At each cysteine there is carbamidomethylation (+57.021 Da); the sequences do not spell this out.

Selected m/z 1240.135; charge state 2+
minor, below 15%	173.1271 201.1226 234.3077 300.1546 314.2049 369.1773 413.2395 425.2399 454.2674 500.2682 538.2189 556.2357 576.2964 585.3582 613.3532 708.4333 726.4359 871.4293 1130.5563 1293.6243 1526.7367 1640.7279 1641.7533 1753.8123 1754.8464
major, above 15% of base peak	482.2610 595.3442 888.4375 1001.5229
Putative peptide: SILEGILLDTMYEIPSQQDVSK (99%)
Mods: none | Elemental formula: C109H179N25O38S | Bond coverage: 11 of 21 | Neutral mass: 2478.255 Da
Assigned peaks:
- 173.1271: a2
- 201.1226: b2
- 300.1546: internal LEG
- 314.2049: b3
- 413.2395: internal ILEG
- 425.2399: b4-H2O
- 482.2610: b5-H2O
- 500.2682: b5
- 556.2357: internal PSQQD
- 576.2964: y5
- 585.3582: a6
- 595.3442: b6-H2O
- 613.3532: b6
- 708.4333: b7-H2O
- 726.4359: b7
- 888.4375: y8
- 1001.5229: y9
- 1130.5563: y10
- 1293.6243: y11
- 1640.7279: y14
- 1753.8123: y15

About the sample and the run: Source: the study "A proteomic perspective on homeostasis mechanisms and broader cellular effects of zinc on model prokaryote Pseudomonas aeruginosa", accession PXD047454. The sample originates from Pseudomonas aeruginosa PAO1. Cleaved with trypsin. Spectra were acquired on Q Exactive.